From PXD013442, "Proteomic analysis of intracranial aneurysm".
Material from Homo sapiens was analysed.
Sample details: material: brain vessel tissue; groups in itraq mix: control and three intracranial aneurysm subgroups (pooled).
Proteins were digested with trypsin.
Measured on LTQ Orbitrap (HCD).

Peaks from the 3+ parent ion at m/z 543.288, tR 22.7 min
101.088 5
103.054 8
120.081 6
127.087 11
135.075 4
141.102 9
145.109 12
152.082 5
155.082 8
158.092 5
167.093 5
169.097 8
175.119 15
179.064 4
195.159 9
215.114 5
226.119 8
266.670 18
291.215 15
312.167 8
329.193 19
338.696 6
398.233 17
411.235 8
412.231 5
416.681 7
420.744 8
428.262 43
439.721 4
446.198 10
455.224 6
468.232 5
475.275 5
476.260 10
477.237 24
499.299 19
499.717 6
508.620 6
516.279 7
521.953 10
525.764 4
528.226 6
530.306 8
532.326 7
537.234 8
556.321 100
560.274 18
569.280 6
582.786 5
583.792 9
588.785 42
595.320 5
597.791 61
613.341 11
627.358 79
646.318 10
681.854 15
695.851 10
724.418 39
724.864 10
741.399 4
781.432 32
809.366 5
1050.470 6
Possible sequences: {"[iTRAQ4plex]-K[iTRAQ4plex]DSGFQM[Oxidation]NQLR": "99%"}
Modifications: an iTRAQ 4-plex tag on the N-terminus, an iTRAQ 4-plex tag on K1 and oxidation on M7
Formula: C63[13C]6H114N20[15N]2O21S
Theoretical neutral mass: 1626.8392 Da
Matched intensity: 20%
Cleavages seen: 6 of 10
Protein: Serotransferrin (TF, P02787)
Organism: Homo sapiens
Observed mass: 1626.842 Da
Order not shown by the fragments: K1-D2, S3-G4, N8-L10
Annotation: b(8)-H2O 2+ 597.791, b(2) 2+ 266.670, y(1) 175.119, tag ion 145.109, y(5)-CH4SO 613.341, b(6) 2+ 476.260, precursor-CH4SO 3+ 521.953, y(4) 530.306, b(2) 532.326, b(4) 2+ 338.696, F immonium 120.081, y(1)-NH3 158.092, b(5) 2+ 412.231, y(6)-CH4SO 741.399